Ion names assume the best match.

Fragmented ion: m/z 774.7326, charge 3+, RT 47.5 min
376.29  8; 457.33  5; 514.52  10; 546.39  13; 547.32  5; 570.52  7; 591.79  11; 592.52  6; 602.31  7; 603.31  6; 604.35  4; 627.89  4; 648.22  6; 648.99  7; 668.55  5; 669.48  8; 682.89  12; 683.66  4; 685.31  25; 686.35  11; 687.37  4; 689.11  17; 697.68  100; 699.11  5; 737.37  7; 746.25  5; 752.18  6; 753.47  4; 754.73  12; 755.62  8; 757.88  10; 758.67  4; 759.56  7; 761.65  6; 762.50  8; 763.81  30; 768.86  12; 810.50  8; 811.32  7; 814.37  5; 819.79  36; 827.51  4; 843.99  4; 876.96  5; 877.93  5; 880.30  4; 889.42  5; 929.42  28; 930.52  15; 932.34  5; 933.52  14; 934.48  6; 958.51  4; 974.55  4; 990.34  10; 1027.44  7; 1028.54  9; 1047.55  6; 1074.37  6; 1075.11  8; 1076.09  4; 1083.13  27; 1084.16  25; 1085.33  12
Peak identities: -
Proposed sequence: unidentified
Measured neutral mass: 2321.176 Da

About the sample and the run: The sample analysed here came from Homo sapiens. Doxycycline-induced AT1R-APEX cells, biotin-phenol/H2O2 labeling, TCA precipitation, streptavidin enrichment, LysC/trypsin on-bead digestion, SL-TMT labeling and pooling, Sep-Pak C18; Orbitrap Fusion / Fusion Lumos LC-MS/MS. Sample details: material: cells (streptavidin-enriched proximity-labeled proteins); genotype: doxycycline-inducible AT1R-APEX overexpression; extract: biotin-streptavidin enrichment; method: TMT multiplexed labeling, Orbitrap. Peptides were produced with trypsin as the protease. How were the ions fragmented? By CID. Fragment m/z values are accurate only to about 0.5.